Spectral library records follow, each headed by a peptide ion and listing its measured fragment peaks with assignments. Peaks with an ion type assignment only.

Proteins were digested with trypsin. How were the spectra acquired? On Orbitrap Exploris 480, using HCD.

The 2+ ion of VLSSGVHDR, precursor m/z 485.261
- 110.072 [443] = immonium H
- 175.120 [969] = y(1)
- 185.166 [4697] = a(2)
- 201.124 [236] = internal LS
- 213.161 [1837] = b(2)
- 290.149 [244] = y(2)
- 292.155 [205] = y(5)(2+)
- 300.193 [213] = b(3)
- 335.670 [428] = y(6)(2+)
- 370.180 [330] = y(7)-18(2+)
- 379.185 [1505] = y(7)(2+)
- 426.724 [275] = y(8)-18(2+)
- 427.208 [819] = y(3)
- 435.729 [1097] = y(8)(2+)
- 476.257 [393] = p-18(2+)
- 526.281 [264] = y(4)
- 583.301 [1229] = y(5)
- 670.328 [1825] = y(6)
- 739.356 [441] = y(7)-18
- 740.336 [445] = y(7)-17
- 757.362 [9999] = y(7)
- 870.447 [1158] = y(8)
Est. probability: 99%

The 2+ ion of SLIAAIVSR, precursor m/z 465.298
- 157.134 [597] = internal IA-28
- 173.129 [5903] = a(2)
- 175.120 [644] = y(1)
- 185.130 [876] = internal IA
- 199.182 [3298] = internal LI-28
- 201.125 [3982] = b(2)
- 227.177 [1133] = internal LI
- 256.168 [698] = internal IAA
- 262.153 [291] = y(2)
- 314.209 [1266] = b(3)
- 344.194 [234] = y(3)-17
- 355.237 [247] = internal AAIV
- 361.222 [1087] = y(3)
- 385.247 [344] = b(4)
- 456.286 [380] = b(5)
- 474.306 [1941] = y(4)
- 545.343 [5097] = y(5)
- 616.381 [9999] = y(6)
- 729.466 [5927] = y(7)
Est. probability: 99%

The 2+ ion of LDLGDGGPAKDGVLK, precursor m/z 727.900
- 129.103 [6748] = y(1)-18
- 147.114 [3612] = y(1)
- 201.125 [1902] = a(2)
- 229.120 [2357] = b(2)
- 260.199 [2806] = y(2)
- 412.223 [1198] = internal PAKD
- 416.290 [1645] = y(4)
- 471.277 [2111] = y(10)(2+)
- 514.246 [1194] = b(5)
- 528.792 [2155] = y(11)(2+)
- 531.320 [1504] = y(5)
- 557.309 [4146] = y(12)(2+)
- 613.843 [9999] = y(13)(2+)
- 628.292 [1323] = b(7)
- 659.420 [1151] = y(6)
- 718.890 [3629] = p-18(2+)
- 827.500 [1622] = y(8)
- 884.520 [1494] = y(9)
- 941.540 [4059] = y(10)
- 1056.566 [2156] = y(11)
- 1113.599 [4335] = y(12)
- 1195.605 [2478] = b(13)
- 1308.696 [1374] = b(14)
Est. probability: 99%